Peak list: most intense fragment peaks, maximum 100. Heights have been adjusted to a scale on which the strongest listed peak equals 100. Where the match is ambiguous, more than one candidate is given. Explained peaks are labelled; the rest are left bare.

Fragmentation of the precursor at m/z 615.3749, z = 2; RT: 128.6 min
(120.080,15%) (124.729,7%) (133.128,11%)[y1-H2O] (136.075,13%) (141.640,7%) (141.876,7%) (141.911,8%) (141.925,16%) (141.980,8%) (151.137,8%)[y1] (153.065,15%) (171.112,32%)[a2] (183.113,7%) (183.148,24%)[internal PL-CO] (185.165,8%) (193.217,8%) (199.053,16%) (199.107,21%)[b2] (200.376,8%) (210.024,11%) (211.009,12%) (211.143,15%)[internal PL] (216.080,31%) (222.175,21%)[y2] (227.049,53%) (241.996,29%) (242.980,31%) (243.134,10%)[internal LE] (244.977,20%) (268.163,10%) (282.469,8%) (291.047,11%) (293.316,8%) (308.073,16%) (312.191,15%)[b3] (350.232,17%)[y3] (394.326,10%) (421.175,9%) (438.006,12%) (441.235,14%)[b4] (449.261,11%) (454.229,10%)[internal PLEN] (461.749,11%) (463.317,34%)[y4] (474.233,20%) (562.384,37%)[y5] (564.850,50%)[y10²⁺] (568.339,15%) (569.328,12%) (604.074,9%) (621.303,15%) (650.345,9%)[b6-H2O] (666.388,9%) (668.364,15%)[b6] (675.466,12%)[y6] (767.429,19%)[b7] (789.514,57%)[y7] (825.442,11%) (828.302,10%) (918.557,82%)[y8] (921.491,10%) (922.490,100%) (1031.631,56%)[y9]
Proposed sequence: TPLENLVLQAK[Label:2H(4)]
Reliability: 0.99
Mods: a SILAC label on K11
Molecular formula: C55H92[2H]4N14O17
Share of listed intensity explained: 47%
Cleavages seen: 10 of 10
Species: Homo sapiens
Order not fixed by the main ion series: none

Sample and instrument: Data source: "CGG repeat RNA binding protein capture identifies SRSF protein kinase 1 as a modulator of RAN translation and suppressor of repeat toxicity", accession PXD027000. Species of origin: Homo sapiens. Protease: trypsin. The instrument in this experiment was Orbitrap Fusion; ions were fragmented by HCD.